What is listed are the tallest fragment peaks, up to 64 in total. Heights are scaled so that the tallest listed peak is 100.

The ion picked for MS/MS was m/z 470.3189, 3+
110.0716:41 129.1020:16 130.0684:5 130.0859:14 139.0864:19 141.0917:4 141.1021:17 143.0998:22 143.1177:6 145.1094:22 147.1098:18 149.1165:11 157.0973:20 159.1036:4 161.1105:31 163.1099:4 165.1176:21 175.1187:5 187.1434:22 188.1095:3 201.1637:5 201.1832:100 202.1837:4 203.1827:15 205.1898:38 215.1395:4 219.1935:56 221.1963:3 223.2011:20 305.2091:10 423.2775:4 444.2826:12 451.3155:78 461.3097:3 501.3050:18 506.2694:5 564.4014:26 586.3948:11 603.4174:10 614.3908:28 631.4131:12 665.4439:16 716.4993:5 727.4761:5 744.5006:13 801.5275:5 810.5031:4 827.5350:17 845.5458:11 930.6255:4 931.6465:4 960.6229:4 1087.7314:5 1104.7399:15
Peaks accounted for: 451.32 y1 | 564.40 y2 | 665.44 y3 | 461.31 b1 | 631.41 b3 | 744.50 b4 | 845.55 b5 | 423.28 b5^2 | 930.63 y6-H2O | 501.31 b2-NH3 | 614.39 b3-NH3 | 727.48 b4-NH3 | 827.54 b5-H2O | 603.42 a3 | 716.50 a4 | 305.21 whole tag
Top candidate: (+304.21)-RGILTLK(+304.21)
Est. probability: 0.95
Mods: an iTRAQ 8-plex tag on the N-terminus and an iTRAQ 8-plex tag on K7
Matched intensity: 30%
Neutral mass: 1407.935 Da

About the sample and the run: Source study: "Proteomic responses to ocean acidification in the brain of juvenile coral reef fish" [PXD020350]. The sample comes from Acanthochromis polyacanthus. The protease here was trypsin. Acquired on Q Exactive HF.